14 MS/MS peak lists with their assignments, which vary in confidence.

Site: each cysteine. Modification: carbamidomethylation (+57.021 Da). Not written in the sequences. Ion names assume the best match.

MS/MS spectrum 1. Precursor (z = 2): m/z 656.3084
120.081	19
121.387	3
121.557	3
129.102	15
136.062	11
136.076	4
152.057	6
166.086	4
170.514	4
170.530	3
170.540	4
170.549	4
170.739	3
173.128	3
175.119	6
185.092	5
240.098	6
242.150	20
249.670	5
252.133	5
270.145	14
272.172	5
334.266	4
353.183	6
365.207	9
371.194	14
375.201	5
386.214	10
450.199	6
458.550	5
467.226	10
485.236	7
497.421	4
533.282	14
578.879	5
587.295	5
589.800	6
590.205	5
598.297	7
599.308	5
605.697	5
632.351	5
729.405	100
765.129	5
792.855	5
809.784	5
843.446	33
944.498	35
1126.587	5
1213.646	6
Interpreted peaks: [(120.08, "imm. F"), (175.12, "y1"), (270.15, "b3-H3PO4"), (272.17, "y2"), (365.21, "y6(2+)"), (371.19, "b4-H3PO4"), (386.21, "y3"), (485.24, "b5-H3PO4"), (533.28, "y4"), (632.35, "y5"), (729.41, "y6"), (843.45, "y7"), (944.50, "y8")]
Best match: SS[+79.9663]ITNPVFNPR, probability 0.60; alternatively S[+79.9663]SITNPVFNPR, probability 0.35

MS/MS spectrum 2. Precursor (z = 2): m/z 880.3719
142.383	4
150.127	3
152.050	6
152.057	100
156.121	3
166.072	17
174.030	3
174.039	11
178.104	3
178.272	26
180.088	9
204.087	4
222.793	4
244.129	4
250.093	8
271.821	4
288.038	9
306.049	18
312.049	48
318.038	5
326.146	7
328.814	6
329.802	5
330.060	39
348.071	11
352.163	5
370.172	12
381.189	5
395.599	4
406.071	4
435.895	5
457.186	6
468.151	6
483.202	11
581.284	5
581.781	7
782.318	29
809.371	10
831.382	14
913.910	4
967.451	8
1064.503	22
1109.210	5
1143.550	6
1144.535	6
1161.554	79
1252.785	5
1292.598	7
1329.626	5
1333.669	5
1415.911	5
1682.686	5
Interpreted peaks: no ion series assigned
Best match: no peptide assigned

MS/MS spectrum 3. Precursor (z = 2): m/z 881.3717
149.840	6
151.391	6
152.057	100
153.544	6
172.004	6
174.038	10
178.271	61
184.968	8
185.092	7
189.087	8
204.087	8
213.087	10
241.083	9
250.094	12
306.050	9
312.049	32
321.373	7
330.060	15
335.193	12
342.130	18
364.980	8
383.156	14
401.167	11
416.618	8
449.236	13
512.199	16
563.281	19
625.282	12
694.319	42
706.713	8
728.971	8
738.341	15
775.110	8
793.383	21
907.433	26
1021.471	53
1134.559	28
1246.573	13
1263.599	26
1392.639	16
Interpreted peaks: [(189.09, "b2"), (335.19, "y3"), (401.17, "b4-H3PO4"), (449.24, "y4"), (563.28, "y5"), (694.32, "y6"), (738.34, "y13-H3PO4(2+)"), (793.38, "y7"), (907.43, "y8"), (1021.47, "y9"), (1134.56, "y10"), (1246.57, "y11-NH3"), (1263.60, "y11"), (1392.64, "y12")]
Best match: STT[+79.9663]EELNNVMNNTSK, probability 0.80; alternatively S[+79.9663]TTEELNNVMNNTSK, probability 0.15

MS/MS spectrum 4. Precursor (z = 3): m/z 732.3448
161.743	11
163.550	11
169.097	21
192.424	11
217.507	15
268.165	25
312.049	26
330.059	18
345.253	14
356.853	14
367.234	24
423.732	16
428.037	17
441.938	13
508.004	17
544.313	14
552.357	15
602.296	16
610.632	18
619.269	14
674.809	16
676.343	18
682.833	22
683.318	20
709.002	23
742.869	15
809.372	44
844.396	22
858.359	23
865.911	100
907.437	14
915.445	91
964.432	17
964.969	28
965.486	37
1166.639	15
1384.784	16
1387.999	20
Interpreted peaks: no ion series assigned
Best match: unknown

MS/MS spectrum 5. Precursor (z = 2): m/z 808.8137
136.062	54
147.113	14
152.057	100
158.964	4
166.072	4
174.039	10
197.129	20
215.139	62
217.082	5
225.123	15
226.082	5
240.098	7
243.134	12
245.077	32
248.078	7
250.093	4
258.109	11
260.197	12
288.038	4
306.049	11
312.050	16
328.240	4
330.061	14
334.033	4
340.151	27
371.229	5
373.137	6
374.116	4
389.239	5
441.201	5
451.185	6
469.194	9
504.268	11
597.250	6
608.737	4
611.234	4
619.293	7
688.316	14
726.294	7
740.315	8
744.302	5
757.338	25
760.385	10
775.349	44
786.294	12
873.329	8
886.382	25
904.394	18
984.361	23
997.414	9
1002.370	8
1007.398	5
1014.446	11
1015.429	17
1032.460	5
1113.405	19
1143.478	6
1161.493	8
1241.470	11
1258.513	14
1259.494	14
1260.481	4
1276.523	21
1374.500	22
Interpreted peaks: [(147.11, "y1"), (215.14, "a2"), (217.08, "internal ES"), (225.12, "b2-H2O"), (240.10, "internal EQ-H2O"), (243.13, "b2"), (245.08, "internal DE"), (258.11, "internal EQ"), (260.20, "y2"), (340.15, "b3-H2O"), (371.23, "y3-H2O"), (373.14, "internal DEQ"), (389.24, "y3"), (469.19, "b4-H2O"), (504.27, "y4"), (597.25, "b5-H2O"), (619.29, "y5"), (688.32, "y6-H3PO4"), (726.29, "b6-H2O"), (744.30, "b6"), (775.35, "y7-H3PO4"), (786.29, "y6"), (873.33, "y7"), (904.39, "y8-H3PO4"), (984.36, "y8-H2O"), (1002.37, "y8"), (1032.46, "y9-H3PO4"), (1161.49, "y10-H3PO4"), (1241.47, "y10-H2O"), (1259.49, "y10"), (1260.48, "y10 iso1"), (1276.52, "y11-H3PO4"), (1374.50, "y11")]
Best match: EIDEQESS[+79.9663]DDELK, probability 0.98
PTMs: phosphorylation on S8 | Share of listed intensity explained: 52% | Bond coverage: 10 of 12 | Residues the ladder does not order: E1-I2, E4-Q5

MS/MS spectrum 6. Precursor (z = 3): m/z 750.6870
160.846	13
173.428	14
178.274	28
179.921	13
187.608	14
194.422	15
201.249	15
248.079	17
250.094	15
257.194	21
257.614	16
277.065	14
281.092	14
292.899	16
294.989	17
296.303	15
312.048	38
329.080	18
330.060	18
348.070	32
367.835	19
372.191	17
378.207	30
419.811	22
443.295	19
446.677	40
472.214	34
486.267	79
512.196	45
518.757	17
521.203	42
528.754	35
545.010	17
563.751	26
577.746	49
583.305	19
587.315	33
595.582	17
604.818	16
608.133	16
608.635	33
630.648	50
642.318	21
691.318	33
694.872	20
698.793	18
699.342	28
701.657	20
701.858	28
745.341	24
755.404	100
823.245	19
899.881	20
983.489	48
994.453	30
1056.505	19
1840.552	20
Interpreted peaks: no ion series assigned
Best match: no confident match

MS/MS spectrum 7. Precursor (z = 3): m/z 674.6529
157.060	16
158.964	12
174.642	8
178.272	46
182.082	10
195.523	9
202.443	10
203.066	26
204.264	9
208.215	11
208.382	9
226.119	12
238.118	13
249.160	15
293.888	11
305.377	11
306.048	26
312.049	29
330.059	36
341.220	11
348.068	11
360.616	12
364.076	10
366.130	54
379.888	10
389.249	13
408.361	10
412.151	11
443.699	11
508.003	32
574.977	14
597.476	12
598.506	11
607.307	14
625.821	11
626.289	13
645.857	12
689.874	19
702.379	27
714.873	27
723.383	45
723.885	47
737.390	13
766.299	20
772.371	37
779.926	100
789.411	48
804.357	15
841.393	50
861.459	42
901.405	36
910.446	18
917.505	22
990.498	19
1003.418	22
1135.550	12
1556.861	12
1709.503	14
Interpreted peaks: no ion series assigned
Best match: no reliable match

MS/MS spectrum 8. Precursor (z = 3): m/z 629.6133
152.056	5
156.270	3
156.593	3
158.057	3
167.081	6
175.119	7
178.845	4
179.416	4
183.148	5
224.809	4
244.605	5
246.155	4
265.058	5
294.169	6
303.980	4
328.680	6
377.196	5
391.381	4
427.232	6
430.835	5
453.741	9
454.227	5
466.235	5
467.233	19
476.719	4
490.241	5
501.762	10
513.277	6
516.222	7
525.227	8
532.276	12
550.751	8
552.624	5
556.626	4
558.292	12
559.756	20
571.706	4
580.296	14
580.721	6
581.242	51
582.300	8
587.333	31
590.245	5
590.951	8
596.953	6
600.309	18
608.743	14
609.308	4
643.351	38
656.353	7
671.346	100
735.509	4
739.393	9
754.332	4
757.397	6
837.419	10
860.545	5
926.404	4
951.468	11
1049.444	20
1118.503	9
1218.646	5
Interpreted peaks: [(175.12, "y1"), (246.16, "y2"), (265.06, "internal PS[+79.9663]"), (294.17, "y5(2+)"), (328.68, "y6-H3PO4(2+)"), (377.20, "y3"), (476.72, "y8(2+)"), (513.28, "b4"), (559.76, "y10-H3PO4(2+)"), (582.30, "b5-H2O"), (587.33, "y5"), (596.95, "p-H3PO4(3+)"), (600.31, "b5"), (608.74, "y10(2+)"), (643.35, "a6"), (656.35, "y6-H3PO4"), (671.35, "b6"), (754.33, "y6"), (757.40, "y7-H3PO4"), (837.42, "b8-H3PO4"), (1118.50, "y10-H3PO4")]
Best match: RLENSAPS[+79.9663]PTS[+79.9663]PLMAR, probability 0.98
PTMs: phosphorylation on S8 and phosphorylation on S11 | Share of listed intensity explained: 50% | Bond coverage: 9 of 15 | Residues the ladder does not order: R1-N4, P7-S8, P9-T10, P12-L13

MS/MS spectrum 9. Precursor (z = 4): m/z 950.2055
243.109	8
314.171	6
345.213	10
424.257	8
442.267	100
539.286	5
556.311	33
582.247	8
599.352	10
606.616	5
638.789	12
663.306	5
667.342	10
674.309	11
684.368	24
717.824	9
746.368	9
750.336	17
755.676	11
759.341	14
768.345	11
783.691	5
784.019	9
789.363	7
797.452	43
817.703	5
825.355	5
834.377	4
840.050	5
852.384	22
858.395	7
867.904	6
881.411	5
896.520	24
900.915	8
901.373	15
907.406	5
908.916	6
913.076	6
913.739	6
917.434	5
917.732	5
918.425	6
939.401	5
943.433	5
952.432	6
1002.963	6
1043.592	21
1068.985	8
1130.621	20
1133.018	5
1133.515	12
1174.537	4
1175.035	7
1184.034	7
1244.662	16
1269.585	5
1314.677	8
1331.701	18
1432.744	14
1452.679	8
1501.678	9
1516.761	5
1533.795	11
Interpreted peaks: [(243.11, "internal NQ"), (345.21, "y3"), (424.26, "y4-H2O"), (442.27, "y4"), (539.29, "y5-NH3"), (556.31, "y5"), (582.25, "b10(2+)"), (638.79, "b11(2+)"), (667.34, "y6-NH3"), (674.31, "b12(2+)"), (684.37, "y6"), (717.82, "b13(2+)"), (755.68, "b21(3+)"), (759.34, "b14-H2O(2+)"), (768.35, "b14(2+)"), (789.36, "b22(3+)"), (797.45, "y7"), (825.36, "b7"), (858.40, "b16-H2O(2+)"), (896.52, "y8"), (908.92, "b17-H2O(2+)"), (939.40, "b8"), (952.43, "b18-H2O(2+)"), (1002.96, "b19-H2O(2+)"), (1043.59, "y9"), (1068.99, "b20(2+)"), (1130.62, "y10"), (1133.02, "b21(2+)"), (1133.52, "b21(2+) iso1"), (1174.54, "b22-H2O(2+)"), (1175.04, "b22-NH3(2+)"), (1244.66, "y11"), (1314.68, "y12-NH3"), (1331.70, "y12"), (1432.74, "y13"), (1516.76, "y14-NH3"), (1533.80, "y14")]
Best match: KTSNS[+79.9663]NLNSHLASTPTTSTNQTTSNSFVLQNPPTK, probability 0.45; alternatively KTS[+79.9663]NSNLNSHLASTPTTSTNQTTSNSFVLQNPPTK, probability 0.30; alternatively KT[+79.9663]SNSNLNSHLASTPTTSTNQTTSNSFVLQNPPTK, probability 0.20

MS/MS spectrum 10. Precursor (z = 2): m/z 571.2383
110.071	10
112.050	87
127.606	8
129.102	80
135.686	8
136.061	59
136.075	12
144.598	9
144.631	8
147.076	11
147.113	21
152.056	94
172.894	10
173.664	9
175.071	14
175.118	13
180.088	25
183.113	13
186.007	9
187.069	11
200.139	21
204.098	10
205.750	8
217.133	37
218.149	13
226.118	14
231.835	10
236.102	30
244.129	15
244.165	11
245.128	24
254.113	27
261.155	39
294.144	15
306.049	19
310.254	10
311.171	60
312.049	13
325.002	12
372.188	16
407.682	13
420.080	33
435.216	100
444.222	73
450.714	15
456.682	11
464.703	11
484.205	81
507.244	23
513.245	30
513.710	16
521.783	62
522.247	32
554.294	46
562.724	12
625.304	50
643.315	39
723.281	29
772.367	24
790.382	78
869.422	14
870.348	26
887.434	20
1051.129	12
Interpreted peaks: [(110.07, "imm. H"), (129.10, "y1-H2O"), (147.08, "a2"), (147.11, "y1"), (175.07, "b2"), (200.14, "y2-H2O"), (218.15, "y2"), (244.13, "a3"), (254.11, "b3-H2O"), (435.22, "y9-H3PO4(2+)"), (484.21, "y9(2+)"), (522.25, "p-H3PO4(2+)"), (562.72, "p-NH3(2+)"), (625.30, "y7-H3PO4"), (723.28, "y7"), (772.37, "y8-H3PO4"), (869.42, "y9-H3PO4"), (870.35, "y8")]
Best match: SSPFGGSS[+79.9663]HAK, probability 0.55; alternatively SSPFGGS[+79.9663]SHAK, probability 0.40

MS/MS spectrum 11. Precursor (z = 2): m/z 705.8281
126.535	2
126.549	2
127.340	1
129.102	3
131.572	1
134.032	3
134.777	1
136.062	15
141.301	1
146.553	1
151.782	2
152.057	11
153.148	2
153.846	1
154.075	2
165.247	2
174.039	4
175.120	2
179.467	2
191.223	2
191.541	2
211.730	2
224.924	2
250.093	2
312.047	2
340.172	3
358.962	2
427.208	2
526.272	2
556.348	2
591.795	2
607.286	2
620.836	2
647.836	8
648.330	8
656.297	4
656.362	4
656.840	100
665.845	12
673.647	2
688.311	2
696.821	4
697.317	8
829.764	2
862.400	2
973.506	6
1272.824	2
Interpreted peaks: no ion series assigned
Best match: unidentified

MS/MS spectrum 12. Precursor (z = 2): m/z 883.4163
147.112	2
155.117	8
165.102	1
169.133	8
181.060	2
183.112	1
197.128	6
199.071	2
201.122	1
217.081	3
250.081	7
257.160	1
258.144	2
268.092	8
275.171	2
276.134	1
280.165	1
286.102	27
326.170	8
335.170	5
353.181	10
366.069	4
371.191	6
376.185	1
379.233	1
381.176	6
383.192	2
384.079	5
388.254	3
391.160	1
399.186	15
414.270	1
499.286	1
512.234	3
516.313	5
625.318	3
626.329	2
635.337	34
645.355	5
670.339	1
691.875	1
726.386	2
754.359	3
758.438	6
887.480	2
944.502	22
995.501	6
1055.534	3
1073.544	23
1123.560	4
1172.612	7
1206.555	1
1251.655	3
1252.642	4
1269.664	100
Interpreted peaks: [(147.11, "y1"), (169.13, "internal PV-CO"), (197.13, "internal PV"), (199.07, "b2-H2O"), (217.08, "b2"), (257.16, "y2-H2O"), (258.14, "y2-NH3"), (275.17, "y2"), (286.10, "b3-H3PO4"), (326.17, "internal PVE"), (353.18, "internal LEQ-H2O"), (366.07, "b3-H2O"), (371.19, "internal LEQ"), (383.19, "internal PVEG"), (384.08, "b3"), (388.25, "y3"), (399.19, "b4-H3PO4"), (499.29, "y4-NH3"), (512.23, "internal PVEGE"), (516.31, "y4"), (625.32, "internal PVEGEL"), (626.33, "y11-H2O(2+)"), (635.34, "y11(2+)"), (645.36, "y5"), (691.88, "y12(2+)"), (726.39, "y13-H3PO4(2+)"), (758.44, "y6"), (887.48, "y7"), (944.50, "y8"), (1055.53, "y9-H2O"), (1073.54, "y9"), (1172.61, "y10"), (1251.66, "y11-H2O"), (1252.64, "y11-NH3"), (1269.66, "y11")]
Best match: ESS[+79.9663]IPVEGELEQLQK, probability 0.85; alternatively ES[+79.9663]SIPVEGELEQLQK, probability 0.10
PTMs: phosphorylation on S3 | Share of listed intensity explained: 84% | Bond coverage: 13 of 14 | Residues the ladder does not order: E1-S2

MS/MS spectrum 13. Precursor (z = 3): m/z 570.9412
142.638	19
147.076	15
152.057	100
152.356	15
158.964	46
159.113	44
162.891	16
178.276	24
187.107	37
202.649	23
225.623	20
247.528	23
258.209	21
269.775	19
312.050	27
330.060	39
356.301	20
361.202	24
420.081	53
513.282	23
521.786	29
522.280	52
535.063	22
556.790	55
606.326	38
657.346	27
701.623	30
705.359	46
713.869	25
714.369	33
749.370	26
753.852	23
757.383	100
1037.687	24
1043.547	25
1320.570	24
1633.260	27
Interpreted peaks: no ion series assigned
Best match: unknown

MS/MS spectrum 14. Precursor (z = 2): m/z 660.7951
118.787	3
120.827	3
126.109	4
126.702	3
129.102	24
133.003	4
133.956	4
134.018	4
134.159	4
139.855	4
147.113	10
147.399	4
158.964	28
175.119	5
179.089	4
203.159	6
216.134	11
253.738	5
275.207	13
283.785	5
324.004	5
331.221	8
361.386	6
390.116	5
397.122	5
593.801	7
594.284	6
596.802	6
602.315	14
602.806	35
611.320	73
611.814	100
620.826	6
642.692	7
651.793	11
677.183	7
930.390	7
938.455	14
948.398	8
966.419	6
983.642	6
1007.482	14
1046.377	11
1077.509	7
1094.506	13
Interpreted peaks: [(129.10, "y1-H2O"), (147.11, "y1"), (216.13, "b2"), (275.21, "y2"), (651.79, "p-H2O(2+)"), (938.46, "y8"), (948.40, "b9-H3PO4"), (1007.48, "y9-H3PO4"), (1046.38, "b9"), (1094.51, "y10-H3PO4")]
Best match: KSS[+79.9663]FAENSDKK, probability 0.90; alternatively KSSFAENS[+79.9663]DKK, probability 0.05
PTMs: phosphorylation on S3 | Share of listed intensity explained: 24% | Bond coverage: 4 of 10 | Residues the ladder does not order: K1-S2, F4-D9

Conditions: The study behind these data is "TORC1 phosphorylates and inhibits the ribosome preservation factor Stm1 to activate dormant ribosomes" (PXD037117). The study's record names Saccharomyces cerevisiae and Homo sapiens. Mass spectrometer used: Orbitrap Fusion Lumos.